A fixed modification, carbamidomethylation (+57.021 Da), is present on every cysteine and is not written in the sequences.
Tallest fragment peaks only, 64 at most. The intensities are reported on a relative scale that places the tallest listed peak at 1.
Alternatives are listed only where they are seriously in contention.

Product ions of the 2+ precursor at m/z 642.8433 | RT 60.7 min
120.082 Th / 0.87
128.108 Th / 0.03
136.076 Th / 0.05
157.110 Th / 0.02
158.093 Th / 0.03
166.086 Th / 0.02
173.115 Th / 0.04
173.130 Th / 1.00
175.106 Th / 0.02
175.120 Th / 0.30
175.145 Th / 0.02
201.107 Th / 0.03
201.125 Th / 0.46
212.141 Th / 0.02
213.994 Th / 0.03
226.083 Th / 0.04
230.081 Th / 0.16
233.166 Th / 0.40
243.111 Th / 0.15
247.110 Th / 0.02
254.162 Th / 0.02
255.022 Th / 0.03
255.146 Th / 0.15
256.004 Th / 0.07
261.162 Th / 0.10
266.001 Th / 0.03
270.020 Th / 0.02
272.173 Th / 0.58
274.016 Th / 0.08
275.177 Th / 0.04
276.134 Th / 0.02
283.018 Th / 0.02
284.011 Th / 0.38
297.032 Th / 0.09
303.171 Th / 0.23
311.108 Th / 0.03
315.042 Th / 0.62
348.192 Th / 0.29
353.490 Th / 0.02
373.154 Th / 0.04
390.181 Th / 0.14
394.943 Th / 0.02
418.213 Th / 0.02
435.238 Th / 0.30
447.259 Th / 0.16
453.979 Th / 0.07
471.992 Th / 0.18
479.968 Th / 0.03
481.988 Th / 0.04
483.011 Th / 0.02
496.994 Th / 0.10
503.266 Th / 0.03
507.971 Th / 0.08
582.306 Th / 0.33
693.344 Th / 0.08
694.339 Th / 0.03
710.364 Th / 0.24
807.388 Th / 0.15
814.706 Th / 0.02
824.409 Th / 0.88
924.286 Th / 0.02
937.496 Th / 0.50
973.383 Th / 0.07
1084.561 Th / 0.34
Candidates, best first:
1) SLFINQFYPR (almost certain, 99%)
Modifications: none | Molecular formula: C62H89N15O15 | Calculated mass: 1283.6663 Da | Error: +4.5 ppm | Cleavages seen: 8 of 9 | Source protein: Threonylcarbamoyladenosine tRNA methylthiotransferase (CDKAL1, Q5VV42) | Order not fixed by the main ion series: S1-L2
Annotation:
ion	m/z
imm F	120.082
imm Y	136.076
y1-H2O+	157.110
y1-NH3+	158.093
a2+	173.130
y1+	175.120
b2+	201.125
internal-LF-CO	233.166
internal-NQ	243.111
y2-H2O+	254.162
y2-NH3+	255.146
internal-LF	261.162
y2+	272.173
internal-QF	276.134
b3+	348.192
internal-NQF	390.181
y3-NH3+	418.213
y3+	435.238
internal-FINQ	503.266
y4+	582.306
y5-NH3+	693.344
y5+	710.364
y6-NH3+	807.388
y6+	824.409
y7+	937.496
y8+	1084.561

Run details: The sample was obtained from Homo sapiens. Precursor fragmentation: HCD.